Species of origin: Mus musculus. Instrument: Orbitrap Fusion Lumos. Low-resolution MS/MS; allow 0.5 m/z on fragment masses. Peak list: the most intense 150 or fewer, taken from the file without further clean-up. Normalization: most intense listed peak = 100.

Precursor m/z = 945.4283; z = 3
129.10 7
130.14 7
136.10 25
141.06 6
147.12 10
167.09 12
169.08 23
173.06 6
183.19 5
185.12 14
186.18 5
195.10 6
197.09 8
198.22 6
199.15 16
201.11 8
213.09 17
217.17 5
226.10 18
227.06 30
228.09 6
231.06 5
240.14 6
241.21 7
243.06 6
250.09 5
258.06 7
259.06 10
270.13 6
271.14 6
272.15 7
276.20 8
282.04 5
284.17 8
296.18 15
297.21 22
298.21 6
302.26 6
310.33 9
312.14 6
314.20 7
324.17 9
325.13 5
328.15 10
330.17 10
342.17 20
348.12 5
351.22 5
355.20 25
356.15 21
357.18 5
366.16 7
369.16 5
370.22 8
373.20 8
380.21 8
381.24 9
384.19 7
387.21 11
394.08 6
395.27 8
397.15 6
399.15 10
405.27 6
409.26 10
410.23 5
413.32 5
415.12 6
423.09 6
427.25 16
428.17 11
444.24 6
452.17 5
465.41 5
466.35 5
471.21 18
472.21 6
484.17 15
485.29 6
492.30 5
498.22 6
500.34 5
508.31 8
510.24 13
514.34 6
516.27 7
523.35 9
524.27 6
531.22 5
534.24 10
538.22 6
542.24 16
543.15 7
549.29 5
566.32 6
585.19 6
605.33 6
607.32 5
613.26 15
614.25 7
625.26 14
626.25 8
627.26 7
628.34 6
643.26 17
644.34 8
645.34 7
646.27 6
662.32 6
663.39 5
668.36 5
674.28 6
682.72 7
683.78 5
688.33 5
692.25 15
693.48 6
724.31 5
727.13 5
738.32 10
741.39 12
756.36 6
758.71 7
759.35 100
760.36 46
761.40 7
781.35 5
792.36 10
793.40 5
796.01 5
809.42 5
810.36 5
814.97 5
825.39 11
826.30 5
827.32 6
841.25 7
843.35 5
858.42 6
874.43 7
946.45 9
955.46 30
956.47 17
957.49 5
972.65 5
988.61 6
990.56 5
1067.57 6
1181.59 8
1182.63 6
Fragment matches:
mz,ion
147.12,y1 +K
276.20,y2 +E
405.27,y3 +E
534.24,y4 +E
662.32,y5 +Q
759.35,y6 +P
858.42,y7 +V
955.46,y8 +P
1181.59,y10 +PE
213.09,b2 +DP
342.17,b3 +E
471.21,b4 +E
542.24,b5 +A
643.26,b6 +T
756.36,b7 +L
843.35,b8 +S
387.21,y3-H2O
516.27,y4-H2O
741.39,y6-H2O
195.10,b2-H2O
324.17,b3-H2O
625.26,b6-H2O
738.32,b7-H2O
185.12,a2
825.39,b8-H2O or y15-H3PO4 2+
472.21,b4 iso1
543.15,b5 iso1
626.25,b6-H2O iso1
760.36,y6 iso1
956.47,y8 iso1
Possible sequences:
  DPEEATLSFPAQSLS[+79.9663]PEPVPQEEEK (confidence 60%)
  DPEEATLS[+79.9663]FPAQSLSPEPVPQEEEK (confidence 20%)
  DPEEATLSFPAQS[+79.9663]LSPEPVPQEEEK (confidence 15%)
Positional isomers that this scan does not fully resolve.
Protein's organism: Mus musculus
Measured neutral mass: 2833.263 Da